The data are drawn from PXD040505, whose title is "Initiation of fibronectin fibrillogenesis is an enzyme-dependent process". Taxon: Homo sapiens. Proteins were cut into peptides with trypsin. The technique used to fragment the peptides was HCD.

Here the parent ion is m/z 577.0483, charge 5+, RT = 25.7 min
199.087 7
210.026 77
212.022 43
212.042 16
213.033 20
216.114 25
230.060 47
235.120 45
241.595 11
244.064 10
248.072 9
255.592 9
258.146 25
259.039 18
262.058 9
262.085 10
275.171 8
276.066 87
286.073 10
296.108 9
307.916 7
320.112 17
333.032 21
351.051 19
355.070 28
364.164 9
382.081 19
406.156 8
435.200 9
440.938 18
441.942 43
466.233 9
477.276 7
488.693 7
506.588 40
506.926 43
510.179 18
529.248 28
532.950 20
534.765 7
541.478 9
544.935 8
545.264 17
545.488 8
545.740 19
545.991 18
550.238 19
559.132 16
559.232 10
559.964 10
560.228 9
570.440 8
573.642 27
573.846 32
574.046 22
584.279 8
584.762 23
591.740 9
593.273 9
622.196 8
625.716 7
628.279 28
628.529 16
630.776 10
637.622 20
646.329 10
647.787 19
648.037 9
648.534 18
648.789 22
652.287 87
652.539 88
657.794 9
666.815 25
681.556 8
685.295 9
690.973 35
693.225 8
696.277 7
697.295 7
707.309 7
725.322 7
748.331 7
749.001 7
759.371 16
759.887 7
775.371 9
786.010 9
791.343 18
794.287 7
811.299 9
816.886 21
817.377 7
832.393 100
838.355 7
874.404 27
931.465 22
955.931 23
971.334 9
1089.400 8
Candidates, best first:
* C(cam)DPHEATC(cam)YDDGKTYHVGE(cam)QWQK (confidence 0.50)
Matched peaks:
275.171 y(2)
775.371 y(5)
832.393 y(6)
931.465 y(7)
466.233 y(7)²⁺
534.765 y(8)²⁺
666.815 y(10)²⁺
759.371 y(12)²⁺
506.588 y(12)³⁺
816.886 y(13)²⁺
544.935 y(13)³⁺
874.404 y(14)²⁺
955.931 y(15)²⁺
637.622 y(15)³⁺
690.973 y(16)³⁺
748.331 y(18)³⁺
791.343 y(19)³⁺
276.066 b(2)
510.179 b(4)
255.592 b(4)²⁺
320.112 b(5)²⁺
811.299 b(7)
406.156 b(7)²⁺
971.334 b(8)
258.146 y(2)-NH3
248.072 a(2)
573.642 p-NH3⁵⁺
364.164 internal PHE
435.200 internal PHEA
696.277 internal PHEATC(cam)
506.926 y(12)³⁺ 13C
573.846 p-NH3⁵⁺ 13C
574.046 p-NH3⁵⁺ 13C2